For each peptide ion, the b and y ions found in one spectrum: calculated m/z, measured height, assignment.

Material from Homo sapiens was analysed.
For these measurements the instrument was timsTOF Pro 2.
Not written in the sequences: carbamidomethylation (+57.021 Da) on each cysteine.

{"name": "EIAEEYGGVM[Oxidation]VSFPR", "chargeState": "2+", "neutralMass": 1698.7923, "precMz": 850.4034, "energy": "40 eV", "masses": [243.13,272.17,419.24,443.21,506.27,572.26,605.34,735.32,752.38,792.34,851.44,908.47,948.43,965.49,1095.47,1128.55,1257.59,1386.64,1457.67], "heights": [663,545,92,438,999,612,368,450,536,314,390,752,523,441,403,365,317,374,206], "label": ["b2","y2","y3","b4","y4","b5","y5","b6","y6","b7","y7","y8","b9","y9","b10","y10","y11","y12","y13"]}

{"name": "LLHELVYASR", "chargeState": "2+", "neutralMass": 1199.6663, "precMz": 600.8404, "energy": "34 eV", "masses": [333.19,364.23,493.28,496.25,595.32,606.36,705.43,708.40,837.45,939.53,974.51], "heights": [238,758,347,546,491,373,279,999,855,364,217], "label": ["y3","b3","b4","y4","y5","b5","b6","y6","y7","b8","y8"]}

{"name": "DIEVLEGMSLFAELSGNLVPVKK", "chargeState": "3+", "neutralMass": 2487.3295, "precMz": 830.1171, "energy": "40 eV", "masses": [229.12,275.21,358.16,374.28,457.23,471.33,570.31,570.40,683.48,699.36,701.41,756.38,797.52,801.47,854.55,866.99,887.42,895.50,941.58,960.02,974.45,1016.56,1054.66,1066.10,1087.53,1130.62,1183.70,1254.74,1401.81], "heights": [338,239,999,290,852,959,437,432,268,211,237,211,336,334,261,270,202,217,195,143,283,393,259,316,134,272,160,230,195], "label": ["b2","y2","b3","y3","b4","y4","b5","y5","y6","b6","y13^2","b7","y7","y15^2","y8","y16^2","b8","y17^2","y9","y18^2","b9","y19^2","y10","y20^2","b10","y21^2","y11","y12","y13"]}